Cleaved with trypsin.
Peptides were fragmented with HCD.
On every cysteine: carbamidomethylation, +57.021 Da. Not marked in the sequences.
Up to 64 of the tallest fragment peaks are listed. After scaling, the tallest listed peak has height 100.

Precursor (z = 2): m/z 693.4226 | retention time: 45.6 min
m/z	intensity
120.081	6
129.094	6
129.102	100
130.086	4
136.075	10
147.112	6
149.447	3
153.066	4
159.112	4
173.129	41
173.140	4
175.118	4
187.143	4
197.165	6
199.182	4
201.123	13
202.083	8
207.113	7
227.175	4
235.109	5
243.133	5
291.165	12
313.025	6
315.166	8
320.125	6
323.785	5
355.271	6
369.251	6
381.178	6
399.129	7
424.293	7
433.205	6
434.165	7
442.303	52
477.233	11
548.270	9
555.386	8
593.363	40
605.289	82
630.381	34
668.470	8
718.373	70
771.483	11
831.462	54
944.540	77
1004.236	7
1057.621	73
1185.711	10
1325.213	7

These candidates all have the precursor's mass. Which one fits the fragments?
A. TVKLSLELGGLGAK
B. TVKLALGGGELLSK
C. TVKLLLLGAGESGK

Candidate C, TVKLLLLGAGESGK.

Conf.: 0.99
What each peak is:
* 147.112 = y1
* 291.165 = y3
* 477.233 = y5
* 548.270 = y6
* 605.289 = y7
* 718.373 = y8
* 831.462 = y9
* 944.540 = y10
* 1057.621 = y11
* 1185.711 = y12
* 593.363 = y12^2+
* 201.123 = b2
* 442.303 = b4
* 555.386 = b5
* 668.470 = b6
* 129.102 = y1-H2O
* 130.086 = y1-NH3
* 424.293 = b4-H2O
* 173.129 = a2
* 199.182 = int(LL-CO)
* 227.175 = int(LL)
* 355.271 = int(KLL)